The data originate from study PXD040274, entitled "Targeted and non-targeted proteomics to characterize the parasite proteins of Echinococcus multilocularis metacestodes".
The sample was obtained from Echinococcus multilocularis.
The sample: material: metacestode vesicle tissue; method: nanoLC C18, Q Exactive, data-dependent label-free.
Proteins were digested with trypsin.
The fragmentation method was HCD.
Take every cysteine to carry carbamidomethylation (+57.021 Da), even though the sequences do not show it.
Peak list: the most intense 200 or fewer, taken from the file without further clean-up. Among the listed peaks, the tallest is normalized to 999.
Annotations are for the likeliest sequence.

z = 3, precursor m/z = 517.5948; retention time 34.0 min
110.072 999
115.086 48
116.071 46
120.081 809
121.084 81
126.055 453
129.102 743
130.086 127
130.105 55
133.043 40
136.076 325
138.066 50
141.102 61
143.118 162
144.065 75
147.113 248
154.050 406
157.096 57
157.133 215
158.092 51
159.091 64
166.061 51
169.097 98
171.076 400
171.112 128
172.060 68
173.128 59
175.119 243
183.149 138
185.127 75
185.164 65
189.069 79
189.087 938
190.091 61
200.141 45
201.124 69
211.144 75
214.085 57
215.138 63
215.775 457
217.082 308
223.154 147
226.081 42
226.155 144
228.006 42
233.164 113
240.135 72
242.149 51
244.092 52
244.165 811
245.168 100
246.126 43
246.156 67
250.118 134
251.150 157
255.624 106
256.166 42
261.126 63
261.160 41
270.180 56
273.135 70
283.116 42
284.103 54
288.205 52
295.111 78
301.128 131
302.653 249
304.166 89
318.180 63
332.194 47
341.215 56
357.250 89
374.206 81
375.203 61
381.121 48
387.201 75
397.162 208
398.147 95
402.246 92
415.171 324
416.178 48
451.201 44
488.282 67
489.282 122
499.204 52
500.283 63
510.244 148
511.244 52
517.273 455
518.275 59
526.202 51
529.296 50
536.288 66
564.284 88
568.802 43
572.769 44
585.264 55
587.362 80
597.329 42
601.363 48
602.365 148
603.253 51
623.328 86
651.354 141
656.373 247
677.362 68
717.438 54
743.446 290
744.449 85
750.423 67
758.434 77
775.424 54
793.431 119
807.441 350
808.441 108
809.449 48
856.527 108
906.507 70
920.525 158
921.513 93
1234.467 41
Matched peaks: {"147.113": "y1", "244.165": "y2", "357.250": "y3", "651.354": "y5", "750.423": "y6", "807.441": "y7", "920.525": "y8", "529.296": "y9^2", "217.082": "b2", "129.102": "y1-18", "130.086": "y1-17", "226.155": "y2-18", "743.446": "y7-64", "856.527": "y8-64", "189.087": "a2", "270.180": "internal-IGV", "304.166": "internal-GVF", "415.171": "internal-NYH", "451.201": "internal-GVFM(ox)", "110.072": "imm. H", "120.081": "imm. F", "136.076": "imm. Y", "121.084": "imm. F 13C", "130.105": "y1-18 13C", "190.091": "a2 13C", "245.168": "y2 13C", "416.178": "internal-NYH 13C", "744.449": "y7-64 13C", "808.441": "y7 13C", "809.449": "y7 13C2"}
Candidate: SENYHIGVFM(ox)LPK (prob. 99%)
PTMs: oxidation on M10; Bonds covered: 9 of 12; From protein: Adenosylhomocysteinase (EmuJ_000076900, A0A087VXV3); Order not fixed by the main ion series: S1-E2, N3-Y4, F9-M10
Likely interfering peptide: VAFLLGVNAK (2+, m/z 516.32): b2 171.112, b3 318.180, y3 332.194, y5 488.282, y6 601.363